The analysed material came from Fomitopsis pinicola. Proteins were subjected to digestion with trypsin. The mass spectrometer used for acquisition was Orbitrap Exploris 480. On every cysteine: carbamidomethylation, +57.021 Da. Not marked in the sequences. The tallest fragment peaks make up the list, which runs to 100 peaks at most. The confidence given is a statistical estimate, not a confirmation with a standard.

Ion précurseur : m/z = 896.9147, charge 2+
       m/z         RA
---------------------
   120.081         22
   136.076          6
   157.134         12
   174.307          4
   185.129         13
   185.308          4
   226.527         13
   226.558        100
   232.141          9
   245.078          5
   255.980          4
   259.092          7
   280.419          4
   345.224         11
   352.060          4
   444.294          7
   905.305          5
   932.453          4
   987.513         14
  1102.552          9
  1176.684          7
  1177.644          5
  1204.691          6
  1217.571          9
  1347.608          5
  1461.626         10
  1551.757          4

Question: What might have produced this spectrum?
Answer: ALFDEDDGEDEIVLGR
Conf.: 0.99

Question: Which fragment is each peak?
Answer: 120.081 [imm(F)], 157.134 [a2], 185.129 [b2], 232.141 [y2], 345.224 [y3], 444.294 [y4], 987.513 [y9], 1217.571 [y11], 1461.626 [y13]